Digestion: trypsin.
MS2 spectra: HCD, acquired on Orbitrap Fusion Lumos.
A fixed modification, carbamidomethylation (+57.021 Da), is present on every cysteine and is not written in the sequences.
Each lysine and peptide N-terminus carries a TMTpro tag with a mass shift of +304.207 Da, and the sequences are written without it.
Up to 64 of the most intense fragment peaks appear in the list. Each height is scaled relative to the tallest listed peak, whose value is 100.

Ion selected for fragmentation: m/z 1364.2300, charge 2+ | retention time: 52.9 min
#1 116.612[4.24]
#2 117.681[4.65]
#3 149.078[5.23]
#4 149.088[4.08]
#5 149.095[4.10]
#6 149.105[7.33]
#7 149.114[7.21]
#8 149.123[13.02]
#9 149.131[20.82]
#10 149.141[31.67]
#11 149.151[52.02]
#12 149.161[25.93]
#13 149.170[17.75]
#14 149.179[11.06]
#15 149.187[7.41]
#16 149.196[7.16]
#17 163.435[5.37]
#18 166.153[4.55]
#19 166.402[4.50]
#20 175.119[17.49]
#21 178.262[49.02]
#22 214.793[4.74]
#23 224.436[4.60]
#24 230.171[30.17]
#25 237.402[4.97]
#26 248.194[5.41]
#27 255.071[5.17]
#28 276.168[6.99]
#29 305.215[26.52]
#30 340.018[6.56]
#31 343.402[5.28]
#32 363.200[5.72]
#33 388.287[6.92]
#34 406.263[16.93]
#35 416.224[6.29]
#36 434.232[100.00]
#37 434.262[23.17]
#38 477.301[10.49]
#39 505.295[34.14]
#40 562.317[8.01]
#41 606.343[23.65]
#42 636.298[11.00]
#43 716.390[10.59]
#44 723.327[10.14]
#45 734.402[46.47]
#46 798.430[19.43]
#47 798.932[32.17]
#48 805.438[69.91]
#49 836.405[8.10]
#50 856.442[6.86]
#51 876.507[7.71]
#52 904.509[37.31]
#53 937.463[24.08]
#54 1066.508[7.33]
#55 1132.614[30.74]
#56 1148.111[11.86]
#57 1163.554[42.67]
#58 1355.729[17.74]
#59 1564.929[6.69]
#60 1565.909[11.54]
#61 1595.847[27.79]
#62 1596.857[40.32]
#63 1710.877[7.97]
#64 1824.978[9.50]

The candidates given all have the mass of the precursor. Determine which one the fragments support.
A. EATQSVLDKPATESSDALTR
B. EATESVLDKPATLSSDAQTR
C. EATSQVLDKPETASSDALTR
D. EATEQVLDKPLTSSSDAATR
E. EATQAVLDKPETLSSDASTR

E - EATQAVLDKPETLSSDASTR. The b and y ion matches total 6 for A, 5 for B, 5 for C, 5 for D and 21 for E.

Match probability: 90%
Peak labels: 434.232 is y4+, 805.438 is b5+, 734.402 is b4+, 1163.554 is y11+, 1596.857 is y12+ M+1, 904.509 is b6+, 505.295 is b2+, 798.932 is y12++ M+1, 1132.614 is b8+, 1595.847 is y12+, 305.215 is intact tag, 937.463 is y9+, 606.343 is b3+, 434.262 is b1+, 798.430 is y12++, 1355.729 is precursor-NH3++, 175.119 is y1+, 406.263 is a1+, 636.298 is y6+, 716.390 is b4-H2O+, 477.301 is a2+, 723.327 is y7+, 836.405 is y8+, 1710.877 is y13+, 876.507 is a6+, 1066.508 is y10+, 276.168 is y2+, 1564.929 is b9+, 416.224 is y4-H2O+, 363.200 is y3+